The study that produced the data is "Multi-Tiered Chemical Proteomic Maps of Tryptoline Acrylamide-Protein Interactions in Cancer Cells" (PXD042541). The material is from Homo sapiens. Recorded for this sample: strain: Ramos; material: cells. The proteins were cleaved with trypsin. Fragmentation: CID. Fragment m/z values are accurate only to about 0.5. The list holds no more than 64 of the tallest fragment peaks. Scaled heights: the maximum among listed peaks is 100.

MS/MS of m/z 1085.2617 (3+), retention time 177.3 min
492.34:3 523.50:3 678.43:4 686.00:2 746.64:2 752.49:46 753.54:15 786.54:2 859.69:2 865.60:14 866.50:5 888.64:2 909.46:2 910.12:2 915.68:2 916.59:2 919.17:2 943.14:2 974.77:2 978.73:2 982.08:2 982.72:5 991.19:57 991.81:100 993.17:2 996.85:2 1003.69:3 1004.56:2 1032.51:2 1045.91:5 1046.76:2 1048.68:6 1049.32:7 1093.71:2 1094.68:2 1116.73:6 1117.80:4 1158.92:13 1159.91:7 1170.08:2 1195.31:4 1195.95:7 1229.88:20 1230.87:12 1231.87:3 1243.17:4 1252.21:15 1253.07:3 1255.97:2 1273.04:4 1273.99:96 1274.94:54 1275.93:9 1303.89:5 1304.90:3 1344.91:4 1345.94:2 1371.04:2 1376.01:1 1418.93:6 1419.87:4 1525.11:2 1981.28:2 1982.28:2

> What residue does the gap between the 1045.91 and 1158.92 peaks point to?
Spacing 113.01 -> leucine or isoleucine (L/I), residue mass 113.08.

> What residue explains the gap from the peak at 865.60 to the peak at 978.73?
Observed difference: 113.13. Matching residue: leucine or isoleucine (L/I). Residue mass: 113.08.

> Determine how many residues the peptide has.
A total of 28 residues.

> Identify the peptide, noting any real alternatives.
[+304.2071]-LAASVLDALDPPGPTLDPLDLLPYSETR
How sure: confident

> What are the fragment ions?
- y4, 492.34
- b8++, 523.50
- b5, 746.64
- y6, 752.49
- y6 iso1, 753.54
- y7, 865.60
- y7 iso1, 866.50
- b7, 974.77
- y8, 978.73
- y18++, 991.19
- b8, 1045.91
- b8 iso1, 1046.76
- y19++, 1048.68
- y9, 1093.71
- b9, 1158.92
- b9 iso1, 1159.91
- b21++, 1195.31
- b10, 1273.99
- b10 iso1, 1274.94
- y11, 1303.89
- y11 iso1, 1304.90
- b11, 1371.04
- b13, 1525.11
- y18, 1981.28
- y18 iso1, 1982.28

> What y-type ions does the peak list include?
y4, y6, y7, y8, y9, y11, y18 and y19.

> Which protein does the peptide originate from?
Zinc finger CCCH domain-containing protein 7B (ZC3H7B, Q9UGR2), residues 331 to 358.

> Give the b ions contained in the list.
b5, b7, b8, b9, b10, b11, b13 and b21.

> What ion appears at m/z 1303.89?
It is y11 at m/z 1303.89: the last 11 residues (PLDLLPYSETR), charge 1+.